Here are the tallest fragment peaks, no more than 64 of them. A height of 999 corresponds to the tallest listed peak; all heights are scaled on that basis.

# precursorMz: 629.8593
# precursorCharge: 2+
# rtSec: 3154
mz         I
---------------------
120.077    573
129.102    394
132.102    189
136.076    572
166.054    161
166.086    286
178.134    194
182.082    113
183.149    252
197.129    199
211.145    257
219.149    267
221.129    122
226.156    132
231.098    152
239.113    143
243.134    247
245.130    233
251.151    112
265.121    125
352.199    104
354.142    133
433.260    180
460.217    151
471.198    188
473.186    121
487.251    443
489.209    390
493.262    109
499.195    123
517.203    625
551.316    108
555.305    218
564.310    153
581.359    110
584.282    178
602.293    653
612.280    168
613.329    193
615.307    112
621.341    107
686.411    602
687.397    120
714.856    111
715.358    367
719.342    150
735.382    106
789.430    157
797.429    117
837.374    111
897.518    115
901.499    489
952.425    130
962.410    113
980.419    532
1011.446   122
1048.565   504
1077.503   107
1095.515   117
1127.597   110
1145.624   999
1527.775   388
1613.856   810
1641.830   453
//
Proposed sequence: LPFSQPKVTEL, 99%
Molecular formula: C59H95N13O17
Intensity explained: 27%
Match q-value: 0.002
Protein's organism: Homo sapiens
Order not fixed by the main ion series: S4-Q5, P6-V8, T9-E10
Annotation: y10 1145.62 | y6 686.41 | y9 1048.57 | y8 901.50 | b2 211.15 | a2 183.15 | y2-H2O 243.13 | b10-H2O²⁺ 555.31 | y1 132.10 | b10²⁺ 564.31 | int PFSQ 460.22 | b8 897.52 | b10 1127.60 | precursor-NH3²⁺ 621.34

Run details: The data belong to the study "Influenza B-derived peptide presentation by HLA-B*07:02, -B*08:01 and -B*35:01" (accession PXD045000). The specimen is from Homo sapiens. Conditions of this sample: strain: C1R.B*35:01; material: B-lymphoblastoid cells; genotype: transfected with HLA-B*35:01; treatment: uninfected; extract: HLA class I peptides immunopurified with W6/32 antibody; fraction: pool 3. The peptides went into the measurement without being digested by a protease. The instrument was Q Exactive.